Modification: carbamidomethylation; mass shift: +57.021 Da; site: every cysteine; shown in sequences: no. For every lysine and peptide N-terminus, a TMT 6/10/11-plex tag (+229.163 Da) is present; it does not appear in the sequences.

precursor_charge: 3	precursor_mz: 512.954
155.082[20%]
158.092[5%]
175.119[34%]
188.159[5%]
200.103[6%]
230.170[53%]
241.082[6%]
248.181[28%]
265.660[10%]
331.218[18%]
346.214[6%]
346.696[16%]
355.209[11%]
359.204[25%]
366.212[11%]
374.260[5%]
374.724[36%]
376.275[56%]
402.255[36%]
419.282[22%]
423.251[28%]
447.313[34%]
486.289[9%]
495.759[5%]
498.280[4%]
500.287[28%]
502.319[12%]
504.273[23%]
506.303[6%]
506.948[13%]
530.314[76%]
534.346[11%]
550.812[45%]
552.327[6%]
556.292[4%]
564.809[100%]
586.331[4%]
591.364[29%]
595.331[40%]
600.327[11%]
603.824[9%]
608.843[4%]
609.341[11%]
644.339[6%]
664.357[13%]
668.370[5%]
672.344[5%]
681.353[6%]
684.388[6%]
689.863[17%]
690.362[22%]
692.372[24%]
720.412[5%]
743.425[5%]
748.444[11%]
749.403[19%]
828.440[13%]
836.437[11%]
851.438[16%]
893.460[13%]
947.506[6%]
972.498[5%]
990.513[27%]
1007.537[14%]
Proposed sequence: TAQPGSGPPRPSR - 0.99
Mods: only the fixed ones
Molecular formula: C62[13C]4H110N21[15N]O20
Backbone bonds with an ion: 7 of 12
Protein: Monocarboxylate transporter 4 (SLC16A3, O15427)
Organism: Homo sapiens
Cleavage: one end was not made by the enzyme
Residues whose order the peaks leave open: P4-G5, S6-G7, P8-R10, P11-S12
Interpreted peaks: 158.092 y1-NH3+ | 175.119 y1+ | 230.170 cleaved tag | 331.218 b1+ | 346.696 y6-NH3++ | 355.209 y6++ | 359.204 y3+ | 374.260 a2+ | 402.255 b2+ | 495.759 y10-NH3++ | 498.280 y4-NH3+ | 502.319 a3+ | 504.273 y10++ | 506.948 parent-H2O+++ | 530.314 b3+ | 595.331 y5-NH3+ | 603.824 y12++ | 684.388 b5+ | 749.403 y7-NH3+ | 828.440 b7+ | 836.437 y8-NH3+ | 893.460 y9-NH3+ | 990.513 y10-NH3+ | 1007.537 y10+

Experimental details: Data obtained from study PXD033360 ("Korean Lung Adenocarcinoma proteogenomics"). The sample under study is from Homo sapiens. Sample details: material: lung tissue; clinical group: never-smoker lung adenocarcinoma without EGFR or ALK alteration; extract: tryptic peptides, high-pH reversed-phase fraction, global proteome; fraction: 5. Peptides were produced with trypsin as the protease. Run on Q Exactive, fragmented with HCD.